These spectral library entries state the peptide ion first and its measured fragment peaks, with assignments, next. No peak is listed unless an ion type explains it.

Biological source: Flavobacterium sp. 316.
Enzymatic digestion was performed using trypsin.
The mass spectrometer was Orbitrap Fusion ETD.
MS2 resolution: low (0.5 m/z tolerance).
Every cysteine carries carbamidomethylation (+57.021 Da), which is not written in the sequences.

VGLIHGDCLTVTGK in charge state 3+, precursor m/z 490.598
[
129.2=592 (a_2 or y_1-H2O)
147.0=341 (y_1)
157.1=184 (b_2)
186.2=132 (y_2-H2O)
204.2=548 (y_2)
287.2=71 (y_3-H2O)
305.2=999 (y_3)
404.3=269 (y_4)
487.3=70 (y_5-H2O)
505.4=312 (y_5)
520.5=91 (b_5)
544.5=511 (y_10 2+)
583.4=83 (b_11 2+)
618.4=92 (y_6)
686.0=158 (y_13 2+)
778.3=57 (y_7)
852.5=85 (b_8)
950.5=526 (y_9)
951.5=180 (y_9 iso1)
1048.6=78 (b_10-H2O)
1087.5=196 (y_10)
1088.5=66 (y_10 iso1)
]
P(correct): 0.99

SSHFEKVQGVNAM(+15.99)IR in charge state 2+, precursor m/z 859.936
[
157.1=114 (b_2-H2O or y_1-H2O)
175.2=283 (y_1 or b_2)
294.2=280 (b_3-H2O)
312.2=999 (b_3)
431.3=168 (a_4)
459.2=522 (b_4)
501.0=223 (b_9 2+)
588.4=352 (b_5)
602.3=368 (y_5-H2O)
620.1=225 (y_5)
716.6=182 (b_6 or b_13 2+)
773.2=166 (y_13 2+ or b_14 2+)
776.2=334 (y_7)
797.5=287 (b_7-H2O)
904.5=437 (y_8)
1131.6=142 (y_10)
1196.7=261 (b_11-NH3)
1260.6=162 (y_11)
1407.9=146 (y_12)
]
P(correct): 0.99

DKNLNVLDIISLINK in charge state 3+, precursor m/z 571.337
[
129.1=285 (y_1-H2O)
147.2=193 (y_1)
244.1=328 (b_2)
261.2=944 (y_2)
293.3=160 (b_5 2+)
358.3=148 (b_3)
374.3=487 (y_3)
375.2=126 (y_3 iso1)
471.4=190 (b_4)
487.5=328 (y_4)
568.3=275 (b_5-NH3)
574.4=999 (y_5)
575.4=237 (y_5 iso1)
585.3=353 (b_5)
586.2=139 (b_5 iso1)
667.4=334 (b_6-NH3)
668.3=128 (b_6-NH3 iso1)
684.4=534 (b_6)
685.3=217 (b_6 iso1)
687.5=698 (y_6)
688.5=297 (y_6 iso1)
797.5=100 (b_7)
800.5=207 (y_7)
912.5=711 (b_8)
913.5=260 (b_8 iso1)
915.5=487 (y_8)
916.5=169 (y_8 iso1)
]
P(correct): 0.99

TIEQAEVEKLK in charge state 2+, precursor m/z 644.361
[
129.1=402 (y_1-H2O)
147.1=135 (y_1)
187.2=999 (a_2)
197.2=63 (b_2-H2O)
215.3=230 (b_2)
242.3=55 (y_2-H2O)
260.2=58 (y_2)
344.3=51 (b_3)
370.3=30 (y_3-H2O)
388.3=100 (y_3)
389.3=36 (y_3 iso1)
528.5=113 (y_9-H2O 2+)
537.5=80 (y_9 2+)
543.2=31 (b_5)
616.4=91 (y_5)
617.5=31 (y_5 iso1)
745.4=96 (y_6)
816.6=144 (y_7)
817.5=64 (y_7 iso1)
926.5=29 (y_8-H2O)
927.5=89 (y_8-NH3)
928.5=44 (y_8-NH3 iso1)
944.6=83 (y_8)
1055.6=58 (y_9-H2O)
1073.6=224 (y_9)
1074.6=135 (y_9 iso1)
]
P(correct): 0.99

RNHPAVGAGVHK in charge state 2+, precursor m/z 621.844
[
129.3=705 (a_1 or y_1-H2O)
147.2=247 (y_1)
254.2=104 (b_2-NH3)
266.1=498 (y_2-H2O)
284.3=999 (y_2)
383.2=119 (y_3)
391.2=118 (b_3-NH3)
408.4=295 (b_3)
430.8=313 (b_9 2+)
558.2=325 (b_5-H2O)
576.4=298 (b_5)
613.2=740 (p-H2O 2+)
647.4=184 (a_6)
835.5=266 (y_9)
836.4=129 (y_9 iso1)
860.5=274 (b_9)
861.4=99 (b_9 iso1)
959.5=928 (b_10)
960.6=564 (b_10 iso1)
1096.6=106 (b_11)
]
P(correct): 0.99